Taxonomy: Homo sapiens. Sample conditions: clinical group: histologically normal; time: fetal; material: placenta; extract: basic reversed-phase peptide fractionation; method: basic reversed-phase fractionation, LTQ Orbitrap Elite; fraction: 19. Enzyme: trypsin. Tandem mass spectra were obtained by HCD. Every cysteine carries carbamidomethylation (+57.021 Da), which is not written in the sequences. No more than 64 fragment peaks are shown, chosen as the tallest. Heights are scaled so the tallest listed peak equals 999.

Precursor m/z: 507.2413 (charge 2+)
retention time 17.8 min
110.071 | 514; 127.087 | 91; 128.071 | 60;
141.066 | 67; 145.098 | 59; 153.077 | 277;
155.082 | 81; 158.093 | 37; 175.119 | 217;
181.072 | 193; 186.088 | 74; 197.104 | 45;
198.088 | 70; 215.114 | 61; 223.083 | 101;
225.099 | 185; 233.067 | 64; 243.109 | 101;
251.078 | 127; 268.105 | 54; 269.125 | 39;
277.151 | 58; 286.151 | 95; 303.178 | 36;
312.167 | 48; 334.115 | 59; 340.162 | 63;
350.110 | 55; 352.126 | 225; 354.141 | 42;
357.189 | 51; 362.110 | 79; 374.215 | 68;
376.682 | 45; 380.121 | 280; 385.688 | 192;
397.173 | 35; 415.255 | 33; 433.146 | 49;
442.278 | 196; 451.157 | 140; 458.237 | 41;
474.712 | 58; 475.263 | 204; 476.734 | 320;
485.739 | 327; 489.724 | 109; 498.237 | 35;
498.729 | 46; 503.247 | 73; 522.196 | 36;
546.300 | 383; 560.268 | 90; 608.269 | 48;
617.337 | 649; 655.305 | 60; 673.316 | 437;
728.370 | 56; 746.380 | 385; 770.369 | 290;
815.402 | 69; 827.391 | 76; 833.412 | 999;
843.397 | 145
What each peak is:
175.119 → y1
303.178 → y2
374.215 → y3
475.263 → y4
546.300 → y5
617.337 → y6
746.380 → y7
833.412 → y8
181.072 → b1
268.105 → b2
158.093 → y1-17
286.151 → y2-17
357.189 → y3-17
458.237 → y4-17
728.370 → y7-18
815.402 → y8-18
153.077 → a1
498.237 → precursor-18^2
498.729 → precursor-17^2
110.071 → immonium H
Interpretation: (+43.01)-HSEAATAQR (near certain)
Mods: carbamylation on the N-terminus | Formula: C39H64N16O16 | Precursor error: -0.6 ppm | Share of listed intensity explained: 47% | Cleavages seen: 8 of 8 | Precursor neutral mass: 1012.468 Da